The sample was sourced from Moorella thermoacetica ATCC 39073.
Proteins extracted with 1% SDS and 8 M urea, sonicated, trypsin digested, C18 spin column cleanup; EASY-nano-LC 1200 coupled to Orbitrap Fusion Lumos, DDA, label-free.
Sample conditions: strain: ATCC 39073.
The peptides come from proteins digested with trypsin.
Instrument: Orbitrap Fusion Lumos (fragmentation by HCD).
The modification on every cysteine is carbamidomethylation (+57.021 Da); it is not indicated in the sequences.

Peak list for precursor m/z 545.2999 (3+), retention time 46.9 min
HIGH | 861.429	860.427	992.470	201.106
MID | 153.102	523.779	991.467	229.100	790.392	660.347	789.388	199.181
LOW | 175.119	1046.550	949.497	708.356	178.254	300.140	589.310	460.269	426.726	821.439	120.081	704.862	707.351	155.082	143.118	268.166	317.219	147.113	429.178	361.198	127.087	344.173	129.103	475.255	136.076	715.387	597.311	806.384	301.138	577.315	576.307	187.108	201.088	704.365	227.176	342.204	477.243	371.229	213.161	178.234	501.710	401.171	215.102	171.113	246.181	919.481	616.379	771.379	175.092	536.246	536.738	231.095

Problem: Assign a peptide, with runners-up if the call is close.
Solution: IIDVFPPHQQGQVR (99%)

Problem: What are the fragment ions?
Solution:
y1 175.119
y6 715.387
y7^2 426.726
y8 949.497
y8^2 475.255
y9 1046.550
y9^2 523.779
y10^2 597.311
y12^2 704.365
b2 227.176
b3 342.204
a2 199.181
imm F 120.081
y12^2+i 704.862
Probably mixed in: GPLIMVTGGSR [z=2] - b2 155.082, b3 268.166, y5 477.243, y6 576.307, y7 707.351